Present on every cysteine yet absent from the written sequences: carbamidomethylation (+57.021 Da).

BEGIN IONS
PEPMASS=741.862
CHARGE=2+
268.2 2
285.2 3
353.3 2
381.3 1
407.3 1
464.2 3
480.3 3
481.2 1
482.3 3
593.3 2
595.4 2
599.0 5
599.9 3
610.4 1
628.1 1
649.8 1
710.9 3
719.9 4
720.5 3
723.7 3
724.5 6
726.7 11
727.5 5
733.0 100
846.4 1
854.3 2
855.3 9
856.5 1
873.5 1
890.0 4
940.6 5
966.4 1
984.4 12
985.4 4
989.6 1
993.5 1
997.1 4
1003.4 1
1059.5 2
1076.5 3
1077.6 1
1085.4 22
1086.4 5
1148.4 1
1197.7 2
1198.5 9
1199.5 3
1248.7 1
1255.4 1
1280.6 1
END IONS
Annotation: y4 = 480.3, y5 +D = 595.4, y7 +EM = 855.3, y8 +E = 984.4, y9 +T = 1085.4, y10 +I = 1198.5, b3 +QGV = 285.2, b9 = 1003.4, b5-17 = 482.3, b10-18 = 1148.4, precursor-18^2+ = 733.0, y7 iso1 = 856.5, y9 iso1 = 1086.4, y10 iso1 = 1199.5
Interpretation: QGVITEEMDYVAK (confident)
Modifications: none
Molecular formula: C64H103N15O23S
Monoisotopic mass: 1481.7072 Da
Intensity explained: 65%
Backbone bonds with an ion: 6 of 12
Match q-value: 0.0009
Protein match: Phosphomethylpyrimidine synthase (thiC, B1XIG4)
Protein positions: 23-35
Order not shown by the fragments: Q1-V3, E7-M8, Y10-K13

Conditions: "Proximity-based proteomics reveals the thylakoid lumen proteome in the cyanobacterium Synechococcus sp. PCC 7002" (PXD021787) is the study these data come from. Organisms in this study: Synechococcus sp. and Picosynechococcus sp. PCC 7002. APEX2 proximity labelling was used to map the thylakoid lumen proteome of the cyanobacterium Synechococcus sp. PCC 7002. Biotinylated proteins from cells expressing lumen-targeted PsbU-APEX2 were compared with those from cells expressing cytoplasmic GFP-APEX2 (two independent samples each) by label-free proteomics. Sample conditions: strain: PCC 7002; material: cells; medium: A+ medium, 37 °C, continuous light; treatment: biotin-phenol 2.5 mM 30 min then H2O2 10 mM 1 min (APEX2 labelling); extract: streptavidin enrichment of biotinylated proteins, on-bead trypsin digest. Enzyme used for proteolysis: trypsin. The experiment used Q Exactive HF-X as its mass spectrometer. Fragments were measured at unit resolution, so match them within 0.5 m/z.